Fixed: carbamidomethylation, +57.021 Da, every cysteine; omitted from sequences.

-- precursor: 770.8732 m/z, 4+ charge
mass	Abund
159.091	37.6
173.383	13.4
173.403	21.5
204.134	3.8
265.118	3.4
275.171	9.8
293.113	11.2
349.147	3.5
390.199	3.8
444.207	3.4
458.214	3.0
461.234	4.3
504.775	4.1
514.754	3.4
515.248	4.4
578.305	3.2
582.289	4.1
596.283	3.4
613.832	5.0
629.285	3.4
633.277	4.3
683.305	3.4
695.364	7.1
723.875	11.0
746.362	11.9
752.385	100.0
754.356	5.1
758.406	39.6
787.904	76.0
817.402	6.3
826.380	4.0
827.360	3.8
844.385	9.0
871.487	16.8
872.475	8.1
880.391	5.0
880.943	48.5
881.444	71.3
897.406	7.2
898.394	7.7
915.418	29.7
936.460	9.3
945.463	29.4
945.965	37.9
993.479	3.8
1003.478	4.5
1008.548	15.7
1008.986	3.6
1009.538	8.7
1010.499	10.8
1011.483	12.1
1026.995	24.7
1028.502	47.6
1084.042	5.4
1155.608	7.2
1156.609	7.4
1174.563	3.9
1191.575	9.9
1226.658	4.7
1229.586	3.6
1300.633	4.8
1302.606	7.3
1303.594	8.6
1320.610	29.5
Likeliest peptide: AN(deam)GSIANASGALYEWAGGYAFHLPTVADAGK
Confidence: 0.95
Mods: deamidation on N2
Bonds covered: 21 of 30
From protein: Uncharacterized protein (FEAC_09450, A0A0D8FVC6)
Position in protein: 639-669
Neutral mass: 3079.464 Da
Assignments: immonium W (159.091); y2 (204.134); internal-YE-CO (265.118); y3 (275.171); internal-YE (293.113); y4 (390.199); b5 (444.207); y5 (461.234); y10^2+ (504.775); b6 (515.248); y11^2+ (578.305); y12^2+ (613.832); b7 (629.285); b8-NH3 (683.305); y13^2+ (695.364); y14^2+ (723.875); y21^3+ (746.362); y15^2+ (752.385); y8 (758.406); y16^2+ (787.904); b10-H2O (826.380); b10-NH3 (827.360); b10 (844.385); y9 (871.487); y17^2+ (880.943); y17^2+ isotope (881.444); b11-H2O (897.406); b11-NH3 (898.394); b11 (915.418); y18-H2O^2+ (936.460); y18^2+ (945.463); y18^2+ isotope (945.965); y10 (1008.548); b12-H2O (1010.499); b12-NH3 (1011.483); y19^2+ (1026.995); b12 (1028.502); y11 (1155.608); y11 isotope (1156.609); b13 (1191.575); y12 (1226.658); b14-H2O (1302.606); b14-NH3 (1303.594); b14 (1320.610)

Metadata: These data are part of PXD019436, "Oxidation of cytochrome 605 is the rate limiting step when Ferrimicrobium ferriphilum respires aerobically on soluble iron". Organism: Ferrimicrobium acidiphilum DSM 19497. Sample details: run type: fraction series; strain: DSM 19497; material: cells; fraction: basic reverse phase fraction 03. enzyme=trypsin. MS/MS on Orbitrap Fusion, fragmentation by HCD.